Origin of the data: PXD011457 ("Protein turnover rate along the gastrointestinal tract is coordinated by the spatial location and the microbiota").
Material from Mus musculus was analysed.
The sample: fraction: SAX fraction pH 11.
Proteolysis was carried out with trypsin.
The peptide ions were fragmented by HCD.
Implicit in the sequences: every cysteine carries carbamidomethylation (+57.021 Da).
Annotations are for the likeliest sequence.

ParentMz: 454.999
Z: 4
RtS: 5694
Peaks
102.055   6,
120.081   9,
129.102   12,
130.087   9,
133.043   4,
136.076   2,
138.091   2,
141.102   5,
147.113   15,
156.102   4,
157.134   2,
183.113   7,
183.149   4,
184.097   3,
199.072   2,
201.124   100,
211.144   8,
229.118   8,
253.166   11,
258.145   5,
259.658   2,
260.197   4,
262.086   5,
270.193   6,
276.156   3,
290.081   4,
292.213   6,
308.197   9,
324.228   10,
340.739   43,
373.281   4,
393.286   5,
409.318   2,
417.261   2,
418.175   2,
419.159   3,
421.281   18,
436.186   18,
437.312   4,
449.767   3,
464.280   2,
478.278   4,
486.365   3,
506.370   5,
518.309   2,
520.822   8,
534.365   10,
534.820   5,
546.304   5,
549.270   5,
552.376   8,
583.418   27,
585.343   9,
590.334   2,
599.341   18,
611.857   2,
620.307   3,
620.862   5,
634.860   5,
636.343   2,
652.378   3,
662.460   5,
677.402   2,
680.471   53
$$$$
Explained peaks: 147.113 (y1); 276.156 (y2); 436.186 (y3); 549.270 (y4); 620.307 (y5); 636.343 (y11²⁺); 270.193 (b2); 417.261 (b3); 546.304 (b4); 449.767 (b7²⁺); 478.278 (b8²⁺); 534.820 (b9²⁺); 599.341 (b10²⁺); 634.860 (b11²⁺); 129.102 (y1-H2O); 130.087 (y1-NH3); 258.145 (y2-H2O); 418.175 (y3-H2O); 419.159 (y3-NH3); 253.166 (b2-NH3); 590.334 (b10-H2O²⁺); 518.309 (a4); 652.378 (PVRGLE internal); 102.055 (immonium E); 120.081 (immonium F); 133.043 (immonium C(cam))
Interpretation: LRFEPVRGLEAICEK 99%
Theoretical neutral mass: 1815.9665 Da
Explained intensity: 29%
Backbone bonds with an ion: 11 of 14
Source protein: Delta(24)-sterol reductase (Dhcr24, Q8VCH6)
Measured neutral mass: 1815.967 Da
Residues whose order the peaks leave open: L1-R2, P5-R7